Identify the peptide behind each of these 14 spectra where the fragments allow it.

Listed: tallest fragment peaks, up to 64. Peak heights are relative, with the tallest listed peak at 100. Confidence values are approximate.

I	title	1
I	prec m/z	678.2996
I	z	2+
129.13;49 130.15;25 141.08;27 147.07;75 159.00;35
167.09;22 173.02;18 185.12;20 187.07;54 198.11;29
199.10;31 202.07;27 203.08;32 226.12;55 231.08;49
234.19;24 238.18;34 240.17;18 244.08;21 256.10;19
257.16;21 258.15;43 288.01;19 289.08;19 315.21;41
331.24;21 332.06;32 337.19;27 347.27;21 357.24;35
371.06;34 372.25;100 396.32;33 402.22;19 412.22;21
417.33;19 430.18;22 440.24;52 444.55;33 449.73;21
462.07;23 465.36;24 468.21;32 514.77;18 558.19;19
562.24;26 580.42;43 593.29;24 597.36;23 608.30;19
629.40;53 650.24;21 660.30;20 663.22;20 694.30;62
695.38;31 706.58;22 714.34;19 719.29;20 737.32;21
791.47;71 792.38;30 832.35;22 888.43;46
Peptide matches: no peptide assigned
Measured neutral mass: 1354.585 Da

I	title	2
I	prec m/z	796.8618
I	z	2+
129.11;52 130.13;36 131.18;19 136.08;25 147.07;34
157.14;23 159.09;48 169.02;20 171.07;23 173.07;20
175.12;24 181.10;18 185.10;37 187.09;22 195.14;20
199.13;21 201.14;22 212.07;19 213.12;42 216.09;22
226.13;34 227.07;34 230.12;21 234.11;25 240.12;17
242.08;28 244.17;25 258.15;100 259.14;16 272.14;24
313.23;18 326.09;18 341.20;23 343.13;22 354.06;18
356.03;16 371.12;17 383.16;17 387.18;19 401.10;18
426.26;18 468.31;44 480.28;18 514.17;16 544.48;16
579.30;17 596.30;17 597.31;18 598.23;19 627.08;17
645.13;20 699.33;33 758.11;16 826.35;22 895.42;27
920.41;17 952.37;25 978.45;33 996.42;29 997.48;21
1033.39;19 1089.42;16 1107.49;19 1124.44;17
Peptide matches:
1) TGVIQTS(ph)TEQSFSK, 65%
2) TGVIQT(ph)STEQSFSK, 30%
3) TGVIQTST(ph)EQSFSK, 5%
The fragments leave the site open.
Measured neutral mass: 1591.709 Da
Fragment assignments (best match): 129.11: y1-18, 147.07: y1, 159.09: b2, 216.09: y2-18, 230.12: a3, 234.11: y2, 240.12: b3-18, 258.15: b3, 371.12: b4, 468.31: y4, 579.30: y5-17, 596.30: y5, 826.35: y7, 895.42: y8-98, 996.42: y9-98, 1107.49: b10-18, 1124.44: y10-98

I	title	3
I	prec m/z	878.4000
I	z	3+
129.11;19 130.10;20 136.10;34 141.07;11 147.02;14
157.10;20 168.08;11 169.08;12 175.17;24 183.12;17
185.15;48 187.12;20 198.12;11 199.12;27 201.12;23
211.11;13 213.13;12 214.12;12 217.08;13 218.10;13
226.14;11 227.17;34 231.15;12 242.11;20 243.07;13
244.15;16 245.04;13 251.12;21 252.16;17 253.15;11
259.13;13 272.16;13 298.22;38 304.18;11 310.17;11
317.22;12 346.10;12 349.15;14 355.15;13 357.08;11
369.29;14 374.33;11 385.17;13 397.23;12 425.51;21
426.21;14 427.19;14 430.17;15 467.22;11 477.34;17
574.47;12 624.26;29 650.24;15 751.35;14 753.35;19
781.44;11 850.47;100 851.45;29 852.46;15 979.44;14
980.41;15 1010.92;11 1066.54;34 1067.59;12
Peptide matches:
1) AILVSESS(ph)IETEDLSEPEFQSSR, 40%
2) AILVSES(ph)SIETEDLSEPEFQSSR, 40%
3) AILVSESSIET(ph)EDLSEPEFQSSR, 10%
The fragments leave the site open.
Measured neutral mass: 2632.178 Da
Fragment assignments (best match): 157.10: y1-18 or a2, 175.17: y1, 185.15: b2, 244.15: y2-18, 298.22: b3, 349.15: y3, 369.29: a4, 397.23: b4, 477.34: y4, 624.26: y5, 753.35: y6, 850.47: y7, 851.45: y7 isotope, 979.44: y8, 980.41: b9, 1010.92: y17^2, 1066.54: y9, 1067.59: y9 isotope

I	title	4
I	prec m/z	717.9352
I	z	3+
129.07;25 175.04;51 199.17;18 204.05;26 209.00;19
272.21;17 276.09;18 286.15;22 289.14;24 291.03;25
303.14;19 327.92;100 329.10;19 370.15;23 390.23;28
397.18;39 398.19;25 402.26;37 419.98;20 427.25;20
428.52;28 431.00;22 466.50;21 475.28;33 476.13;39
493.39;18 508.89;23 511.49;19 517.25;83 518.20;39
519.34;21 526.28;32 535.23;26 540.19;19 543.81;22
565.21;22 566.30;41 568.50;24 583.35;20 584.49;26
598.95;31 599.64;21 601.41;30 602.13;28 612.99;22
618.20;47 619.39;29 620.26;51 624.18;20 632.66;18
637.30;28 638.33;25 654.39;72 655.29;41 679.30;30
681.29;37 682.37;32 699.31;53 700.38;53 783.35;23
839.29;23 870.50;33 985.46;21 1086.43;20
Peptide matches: no peptide assigned
Measured neutral mass: 2150.784 Da

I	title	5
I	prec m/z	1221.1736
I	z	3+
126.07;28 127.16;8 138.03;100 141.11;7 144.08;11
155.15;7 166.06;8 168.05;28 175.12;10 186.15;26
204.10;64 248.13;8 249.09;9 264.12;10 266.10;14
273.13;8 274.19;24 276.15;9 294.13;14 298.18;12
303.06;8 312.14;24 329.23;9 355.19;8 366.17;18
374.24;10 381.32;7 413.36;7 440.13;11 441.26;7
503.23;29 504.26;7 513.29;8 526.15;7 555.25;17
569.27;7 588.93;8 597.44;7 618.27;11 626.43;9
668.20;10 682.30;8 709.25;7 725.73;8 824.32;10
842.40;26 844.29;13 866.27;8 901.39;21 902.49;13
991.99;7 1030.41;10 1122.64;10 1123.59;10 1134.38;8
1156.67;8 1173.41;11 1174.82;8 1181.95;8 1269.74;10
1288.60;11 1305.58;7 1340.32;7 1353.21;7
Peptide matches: unidentified
Measured neutral mass: 3660.499 Da

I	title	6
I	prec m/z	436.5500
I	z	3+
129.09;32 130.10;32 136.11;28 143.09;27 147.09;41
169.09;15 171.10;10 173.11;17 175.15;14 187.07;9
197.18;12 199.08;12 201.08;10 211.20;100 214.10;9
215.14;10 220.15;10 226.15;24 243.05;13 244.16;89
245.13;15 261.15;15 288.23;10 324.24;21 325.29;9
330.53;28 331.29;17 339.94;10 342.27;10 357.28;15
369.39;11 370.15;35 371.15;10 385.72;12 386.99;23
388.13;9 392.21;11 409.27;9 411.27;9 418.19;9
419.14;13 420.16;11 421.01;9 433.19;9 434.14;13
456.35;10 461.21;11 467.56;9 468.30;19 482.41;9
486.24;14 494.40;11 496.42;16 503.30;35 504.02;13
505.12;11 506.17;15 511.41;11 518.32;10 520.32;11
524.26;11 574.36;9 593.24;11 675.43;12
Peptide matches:
1) RGSSPGS(ph)LEIPK, 95%
Modified residues: phosphorylation on S7 | Matched intensity: 25% | Bond coverage: 5 of 11 | Measured neutral mass: 1306.628 Da | Stretches of unproven order: R1-G2, S3-L8
Fragment assignments: 129.09: a1 or y1-18, 130.10: y1-17, 147.09: y1, 214.10: b2, 244.16: y2, 357.28: y3, 370.15: b4-18, 371.15: b4-18 isotope, 486.24: y4

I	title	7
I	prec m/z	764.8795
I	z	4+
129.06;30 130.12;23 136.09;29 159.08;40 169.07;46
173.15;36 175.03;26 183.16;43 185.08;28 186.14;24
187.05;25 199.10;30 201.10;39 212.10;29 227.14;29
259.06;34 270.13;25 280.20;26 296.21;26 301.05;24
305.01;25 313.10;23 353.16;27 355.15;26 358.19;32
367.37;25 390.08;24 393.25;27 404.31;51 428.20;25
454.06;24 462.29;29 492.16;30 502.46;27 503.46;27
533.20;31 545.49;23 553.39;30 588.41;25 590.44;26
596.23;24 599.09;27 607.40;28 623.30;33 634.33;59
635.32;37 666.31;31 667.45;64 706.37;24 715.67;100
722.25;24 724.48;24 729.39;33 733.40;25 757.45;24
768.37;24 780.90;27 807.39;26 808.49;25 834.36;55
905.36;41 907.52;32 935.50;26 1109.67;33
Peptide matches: unidentified
Measured neutral mass: 3055.489 Da

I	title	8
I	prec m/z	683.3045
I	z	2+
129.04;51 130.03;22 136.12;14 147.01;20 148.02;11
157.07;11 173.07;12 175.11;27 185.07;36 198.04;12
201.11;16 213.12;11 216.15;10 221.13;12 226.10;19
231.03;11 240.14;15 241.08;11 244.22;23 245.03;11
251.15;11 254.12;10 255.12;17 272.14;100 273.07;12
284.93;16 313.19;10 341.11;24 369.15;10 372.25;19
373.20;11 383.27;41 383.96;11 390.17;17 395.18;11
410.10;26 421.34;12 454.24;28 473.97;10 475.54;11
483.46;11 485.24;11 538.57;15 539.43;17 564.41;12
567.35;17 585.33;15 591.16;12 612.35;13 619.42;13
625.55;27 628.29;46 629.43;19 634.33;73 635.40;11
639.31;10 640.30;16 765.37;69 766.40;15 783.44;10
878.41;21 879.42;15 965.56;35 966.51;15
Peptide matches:
1) RGGSGGSS(ph)HLSAGR, 35%
2) RGGS(ph)GGSSHLSAGR, 25%
3) RGGSGGS(ph)SHLSAGR, 25%
4) something else, 15%
The fragments leave the site open.
Measured neutral mass: 1364.594 Da
Fragment assignments (best match): 129.04: a1, 157.07: y1-18, 175.11: y1, 254.12: b3-17, 341.11: b4-17, 383.27: b9-98^2, 390.17: y4, 454.24: b6-18, 485.24: y5-18, 628.29: b8-98, 629.43: b8-98 isotope, 634.33: precursor-98^2, 640.30: y6, 765.37: b9-98, 766.40: b9-98 isotope, 878.41: b10-98, 879.42: b10-98 isotope, 965.56: b11-98, 966.51: b11-98 isotope

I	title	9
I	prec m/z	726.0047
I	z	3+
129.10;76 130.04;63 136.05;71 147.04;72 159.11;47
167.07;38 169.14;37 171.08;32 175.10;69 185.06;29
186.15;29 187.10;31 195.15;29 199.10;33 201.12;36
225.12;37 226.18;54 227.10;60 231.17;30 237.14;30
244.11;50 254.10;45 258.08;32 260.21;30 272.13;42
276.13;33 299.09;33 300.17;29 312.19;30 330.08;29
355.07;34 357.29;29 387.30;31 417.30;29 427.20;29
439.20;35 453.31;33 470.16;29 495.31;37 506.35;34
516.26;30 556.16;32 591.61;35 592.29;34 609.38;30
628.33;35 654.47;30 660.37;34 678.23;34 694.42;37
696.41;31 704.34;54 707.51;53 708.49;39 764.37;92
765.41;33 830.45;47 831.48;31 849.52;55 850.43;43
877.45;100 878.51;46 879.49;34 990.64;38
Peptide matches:
1) RPGPSPDGLLEEGS(ph)PTMVEK, 95%
Modified residues: phosphorylation on S14 | Matched intensity: 34% | Bond coverage: 10 of 19 | Measured neutral mass: 2174.992 Da | Stretches of unproven order: R1-P2, G3-S5, D7-G8, E11-S14, P15-T16, M17-V18
Fragment assignments: 129.10: a1 or y1-18, 147.04: y1, 226.18: a2, 237.14: b2-17, 254.10: b2, 276.13: y2, 357.29: y3-18, 495.31: b5, 506.35: y4, 592.29: b6, 704.34: y6, 764.37: b8, 765.41: b8 isotope, 830.45: y8-98, 831.48: y8-98 isotope, 877.45: b9, 878.51: b9 isotope, 990.64: b10

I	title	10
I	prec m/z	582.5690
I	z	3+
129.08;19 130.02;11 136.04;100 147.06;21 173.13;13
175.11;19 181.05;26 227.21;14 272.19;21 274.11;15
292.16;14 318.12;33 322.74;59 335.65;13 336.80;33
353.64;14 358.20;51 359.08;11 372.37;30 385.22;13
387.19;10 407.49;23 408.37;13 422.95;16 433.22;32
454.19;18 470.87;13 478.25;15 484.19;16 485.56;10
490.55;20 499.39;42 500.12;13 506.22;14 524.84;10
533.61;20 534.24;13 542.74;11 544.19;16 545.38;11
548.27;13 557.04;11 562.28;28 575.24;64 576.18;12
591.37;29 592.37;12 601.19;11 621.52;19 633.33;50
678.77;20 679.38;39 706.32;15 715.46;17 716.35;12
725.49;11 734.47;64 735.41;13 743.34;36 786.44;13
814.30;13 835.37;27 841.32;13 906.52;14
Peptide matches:
1) YQDEDGPHDHS(ph)LPR, 99%
Modified residues: phosphorylation on S11 | Matched intensity: 25% | Bond coverage: 5 of 13 | Measured neutral mass: 1744.685 Da | Stretches of unproven order: Y1-Q2, D3-D5, G6-S11
Fragment assignments: 136.04: imm. Y, 175.11: y1, 272.19: y2, 274.11: b2-18, 292.16: b2, 385.22: y3, 454.19: y4-98, 499.39: y9-98^2, 534.24: y4-18, 548.27: y9^2, 591.37: y5-98, 592.37: y5-98 isotope, 621.52: y11-98^2, 706.32: y6-98, 786.44: b13^2 or y6-18

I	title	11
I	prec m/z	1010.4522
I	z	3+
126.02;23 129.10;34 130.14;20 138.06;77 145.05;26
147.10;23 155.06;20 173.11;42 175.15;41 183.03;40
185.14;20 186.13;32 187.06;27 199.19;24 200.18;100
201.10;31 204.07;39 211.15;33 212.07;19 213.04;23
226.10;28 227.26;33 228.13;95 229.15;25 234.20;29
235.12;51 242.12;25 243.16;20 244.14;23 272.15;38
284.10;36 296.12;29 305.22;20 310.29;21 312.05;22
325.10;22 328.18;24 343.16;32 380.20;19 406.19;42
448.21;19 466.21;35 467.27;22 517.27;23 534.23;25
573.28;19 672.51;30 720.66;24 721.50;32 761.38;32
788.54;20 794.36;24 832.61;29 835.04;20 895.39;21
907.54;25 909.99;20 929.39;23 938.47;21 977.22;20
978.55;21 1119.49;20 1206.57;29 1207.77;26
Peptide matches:
1) NLDSSPETSSSMSS(ph)VPHSSSIANLQTASK, 30%
2) NLDSSPETSSSMS(ph)SVPHSSSIANLQTASK, 20%
3) NLDSSPETSSS(ph)MSSVPHSSSIANLQTASK, 10%
4) NLDSSPETSS(ph)SMSSVPHSSSIANLQTASK, 10%
5) something else, 30%
The fragments leave the site open.
Measured neutral mass: 3028.335 Da
Fragment assignments (best match): 129.10: y1-18, 147.10: y1, 200.18: a2, 211.15: b2-17, 228.13: b2, 234.20: y2, 305.22: y3, 325.10: b3-18, 343.16: b3, 406.19: y4, 517.27: b5, 534.23: y5, 672.51: y13^2, 761.38: y7, 835.04: b16-18^2 or y25-98^3, 1119.49: y11, 1206.57: y12

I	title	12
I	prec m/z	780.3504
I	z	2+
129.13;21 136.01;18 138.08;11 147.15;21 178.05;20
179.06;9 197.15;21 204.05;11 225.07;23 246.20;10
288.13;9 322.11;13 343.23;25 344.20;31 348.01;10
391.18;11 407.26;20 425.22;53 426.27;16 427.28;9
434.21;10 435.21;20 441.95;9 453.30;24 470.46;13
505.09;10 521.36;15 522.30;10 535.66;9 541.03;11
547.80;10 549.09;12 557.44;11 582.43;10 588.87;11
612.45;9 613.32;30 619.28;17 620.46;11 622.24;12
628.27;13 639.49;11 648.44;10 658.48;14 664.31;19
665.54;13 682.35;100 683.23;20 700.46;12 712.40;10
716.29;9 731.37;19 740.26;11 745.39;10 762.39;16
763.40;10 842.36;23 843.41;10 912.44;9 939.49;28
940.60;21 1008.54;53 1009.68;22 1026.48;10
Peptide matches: unassigned
Measured neutral mass: 1558.686 Da

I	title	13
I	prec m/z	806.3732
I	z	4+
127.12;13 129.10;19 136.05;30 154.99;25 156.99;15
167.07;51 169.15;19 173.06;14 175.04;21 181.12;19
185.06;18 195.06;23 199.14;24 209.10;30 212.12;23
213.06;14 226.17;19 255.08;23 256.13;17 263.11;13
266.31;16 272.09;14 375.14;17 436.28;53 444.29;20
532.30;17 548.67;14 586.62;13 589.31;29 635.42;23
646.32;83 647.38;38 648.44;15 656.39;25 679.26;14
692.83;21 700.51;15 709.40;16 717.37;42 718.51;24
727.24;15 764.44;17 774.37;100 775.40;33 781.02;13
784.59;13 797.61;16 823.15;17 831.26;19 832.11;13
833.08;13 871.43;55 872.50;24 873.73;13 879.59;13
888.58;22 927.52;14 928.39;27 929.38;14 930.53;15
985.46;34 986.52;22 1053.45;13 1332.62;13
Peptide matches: unknown
Measured neutral mass: 3221.464 Da

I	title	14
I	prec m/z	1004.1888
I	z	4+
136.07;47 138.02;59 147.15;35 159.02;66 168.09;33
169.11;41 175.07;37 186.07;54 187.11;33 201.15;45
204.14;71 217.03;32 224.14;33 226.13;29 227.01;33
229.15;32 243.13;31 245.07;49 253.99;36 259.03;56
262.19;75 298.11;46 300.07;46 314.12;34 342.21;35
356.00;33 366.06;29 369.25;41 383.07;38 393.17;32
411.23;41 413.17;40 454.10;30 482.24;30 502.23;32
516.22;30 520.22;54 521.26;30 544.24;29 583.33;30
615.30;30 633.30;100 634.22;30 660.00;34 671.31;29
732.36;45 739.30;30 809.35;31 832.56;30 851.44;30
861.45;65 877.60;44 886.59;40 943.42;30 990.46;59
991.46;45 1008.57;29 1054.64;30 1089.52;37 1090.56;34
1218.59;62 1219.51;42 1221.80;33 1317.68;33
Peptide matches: unassigned
Measured neutral mass: 4012.726 Da

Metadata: Species of origin: Mus musculus. The spectra were recorded on Orbitrap Fusion Lumos. Fragment m/z values are accurate only to about 0.5.